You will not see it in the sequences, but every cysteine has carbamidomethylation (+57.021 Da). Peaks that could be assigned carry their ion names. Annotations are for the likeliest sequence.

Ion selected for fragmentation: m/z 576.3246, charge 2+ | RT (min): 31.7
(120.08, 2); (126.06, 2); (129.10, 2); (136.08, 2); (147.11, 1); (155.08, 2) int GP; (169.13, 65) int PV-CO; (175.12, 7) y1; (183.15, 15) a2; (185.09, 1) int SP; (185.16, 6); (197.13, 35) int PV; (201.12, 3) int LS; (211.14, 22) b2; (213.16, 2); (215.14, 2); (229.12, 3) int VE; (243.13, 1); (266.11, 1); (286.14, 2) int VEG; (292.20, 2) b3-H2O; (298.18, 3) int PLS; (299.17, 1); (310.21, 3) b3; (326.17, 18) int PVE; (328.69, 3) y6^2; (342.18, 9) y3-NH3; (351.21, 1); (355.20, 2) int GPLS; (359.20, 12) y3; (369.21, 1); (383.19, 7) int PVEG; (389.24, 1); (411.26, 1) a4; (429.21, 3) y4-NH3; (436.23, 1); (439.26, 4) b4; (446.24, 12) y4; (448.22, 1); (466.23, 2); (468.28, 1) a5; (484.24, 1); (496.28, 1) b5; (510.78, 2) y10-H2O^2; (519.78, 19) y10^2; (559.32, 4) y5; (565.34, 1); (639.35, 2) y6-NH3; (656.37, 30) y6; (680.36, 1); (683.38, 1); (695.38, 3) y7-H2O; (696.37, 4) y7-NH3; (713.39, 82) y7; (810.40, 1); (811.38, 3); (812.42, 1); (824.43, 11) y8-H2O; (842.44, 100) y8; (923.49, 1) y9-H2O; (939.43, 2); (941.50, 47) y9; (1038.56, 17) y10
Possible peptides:
- IPVEGPLSPSR - 0.99
Calculated monoisotopic mass: 1150.6346 Da
Bond coverage: 9 of 10
Residues whose order the peaks leave open: P9-S10

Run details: Recorded for this sample: run type: standard. The data were collected using HCD fragmentation. Material: synthetic peptides.